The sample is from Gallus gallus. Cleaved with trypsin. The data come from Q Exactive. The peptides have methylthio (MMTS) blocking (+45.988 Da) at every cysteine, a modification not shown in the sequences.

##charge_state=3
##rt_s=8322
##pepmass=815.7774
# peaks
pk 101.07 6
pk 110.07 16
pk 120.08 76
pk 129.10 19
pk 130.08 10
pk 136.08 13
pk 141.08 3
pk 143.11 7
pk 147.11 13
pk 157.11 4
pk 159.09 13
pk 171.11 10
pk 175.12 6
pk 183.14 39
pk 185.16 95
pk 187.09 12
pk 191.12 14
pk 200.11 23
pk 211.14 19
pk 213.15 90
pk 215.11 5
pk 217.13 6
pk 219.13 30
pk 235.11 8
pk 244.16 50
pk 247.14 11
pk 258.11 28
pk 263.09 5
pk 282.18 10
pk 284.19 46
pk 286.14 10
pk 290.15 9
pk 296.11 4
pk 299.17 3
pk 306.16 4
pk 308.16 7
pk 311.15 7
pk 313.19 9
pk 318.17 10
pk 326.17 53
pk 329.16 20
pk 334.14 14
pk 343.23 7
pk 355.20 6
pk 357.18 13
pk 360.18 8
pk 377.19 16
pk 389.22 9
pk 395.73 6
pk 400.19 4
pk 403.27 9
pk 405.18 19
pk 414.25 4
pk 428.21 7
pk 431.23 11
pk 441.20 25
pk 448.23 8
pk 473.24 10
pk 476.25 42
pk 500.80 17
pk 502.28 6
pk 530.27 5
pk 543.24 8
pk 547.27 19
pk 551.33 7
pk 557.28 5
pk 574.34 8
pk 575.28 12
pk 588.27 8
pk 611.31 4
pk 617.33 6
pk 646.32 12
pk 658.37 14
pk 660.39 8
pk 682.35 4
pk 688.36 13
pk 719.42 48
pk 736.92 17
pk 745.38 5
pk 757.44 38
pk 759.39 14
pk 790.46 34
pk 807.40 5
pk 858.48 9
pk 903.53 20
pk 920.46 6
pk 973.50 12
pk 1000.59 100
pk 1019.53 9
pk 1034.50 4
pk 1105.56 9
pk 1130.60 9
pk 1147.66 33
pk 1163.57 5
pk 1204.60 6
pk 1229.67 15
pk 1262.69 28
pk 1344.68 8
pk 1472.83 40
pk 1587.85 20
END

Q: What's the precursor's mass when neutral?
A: By the relation M = (m/z − 1.00728) × 3, M is 2444.310 Da.

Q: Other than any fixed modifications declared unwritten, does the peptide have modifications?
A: Nope.

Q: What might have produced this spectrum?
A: IVAFADAAVDPIDFPIAPAHAVPK (confidence 99%)

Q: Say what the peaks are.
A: y1 (147.11); y2 (244.16); y5 (551.33); y7 (719.42); y8 (790.46); y8^2 (395.73); y9 (903.53); y10 (1000.59); y10^2 (500.80); y11 (1147.66); y11^2 (574.34); y12 (1262.69); y14 (1472.83); y14^2 (736.92); y15 (1587.85); b3 (284.19); b6 (617.33); b7 (688.36); b8 (759.39); b9 (858.48); b10 (973.50); a2 (185.16); internal PI (211.14); internal ADA (258.11); internal PIA (282.18); internal AVD (286.14); internal AFA (290.15); internal PAH (306.16); internal DPI (326.17); internal FAD (334.14); internal DAAV (357.18); internal APAH (377.19); internal VAFA (389.22); internal AFAD (405.18); internal DPID (441.20); internal PIDF (473.24); imm. H (110.07); imm. F (120.08)

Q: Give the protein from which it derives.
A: acetyl-CoA C-acetyltransferase (ACAT1, A0A8V0XE68), residues 306 to 329.

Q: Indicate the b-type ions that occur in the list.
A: b3, b6, b7, b8, b9 and b10.

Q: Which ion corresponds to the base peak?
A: Peak m/z 1000.59 -> y10: the last 10 residues (PIAPAHAVPK), charge 1+.

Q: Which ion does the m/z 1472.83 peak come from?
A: m/z 1472.83 is labelled y14, which refers to the last 14 residues (PIDFPIAPAHAVPK), charge 1+.